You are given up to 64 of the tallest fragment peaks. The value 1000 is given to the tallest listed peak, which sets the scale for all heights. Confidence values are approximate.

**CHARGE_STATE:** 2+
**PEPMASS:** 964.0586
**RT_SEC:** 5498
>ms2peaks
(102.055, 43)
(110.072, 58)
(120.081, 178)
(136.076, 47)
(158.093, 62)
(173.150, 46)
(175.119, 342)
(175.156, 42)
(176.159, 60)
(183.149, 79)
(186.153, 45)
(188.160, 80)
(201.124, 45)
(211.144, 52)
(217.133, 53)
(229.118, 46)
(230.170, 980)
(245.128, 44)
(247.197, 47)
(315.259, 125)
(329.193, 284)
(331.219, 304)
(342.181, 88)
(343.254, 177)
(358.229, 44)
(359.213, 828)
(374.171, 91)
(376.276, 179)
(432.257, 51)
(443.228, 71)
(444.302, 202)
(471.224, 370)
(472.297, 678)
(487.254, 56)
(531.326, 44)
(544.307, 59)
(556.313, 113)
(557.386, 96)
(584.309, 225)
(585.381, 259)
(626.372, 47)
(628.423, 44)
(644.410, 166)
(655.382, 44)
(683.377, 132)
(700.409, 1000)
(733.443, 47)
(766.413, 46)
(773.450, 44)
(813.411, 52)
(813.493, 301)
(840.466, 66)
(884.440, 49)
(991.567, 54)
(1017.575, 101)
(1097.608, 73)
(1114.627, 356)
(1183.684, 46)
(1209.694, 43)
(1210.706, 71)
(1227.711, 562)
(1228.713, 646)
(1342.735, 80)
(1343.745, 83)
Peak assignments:
y1 175.12
y4 432.26
y5 531.33
y6 644.41
y7 773.45
y9 1017.58
y10 1114.63
y11 1227.71
y12 1342.74
b1 359.21
b2 472.30
b3 585.38
b4 700.41
b5 813.49
y1-NH3 158.09
y10-NH3 1097.61
y11-H2O 1209.69
a1 331.22
a2 444.30
a3 557.39
internal-LP-CO 183.15
internal-VT 201.12
internal-LP 211.14
internal-PF-CO 217.13
internal-ID 229.12
internal-PF 245.13
internal-PPF 342.18
internal-PFE 374.17
internal-PPFE 471.22
internal-PFEI 487.25
internal-PPFEI 584.31
internal-PPFEIV 683.38
Imm-E 102.06
Imm-F 120.08
intact tag 230.17
y11 iso1 1228.71
y12 iso1 1343.75
Suggested sequence: [TMT6plex]-ELIDLPPFEIVTGVR - 99%
Modified residues: a TMT 6/10/11-plex tag on the N-terminus
Calculated monoisotopic mass: 1926.1029 Da
Precursor mass error: -0.1 ppm
Source protein: C->U-editing enzyme APOBEC-2 (Apobec2, Q9WV35)
Organism: Mus musculus
Residues the ladder does not order: P7-F8, T12-V14

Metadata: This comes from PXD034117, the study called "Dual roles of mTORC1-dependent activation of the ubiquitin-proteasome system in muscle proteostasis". The sample under study is from Mus musculus. Conditions of this sample: material: skeletal muscle. The proteins underwent trypsin digestion. The experiment used Q Exactive HF as its mass spectrometer.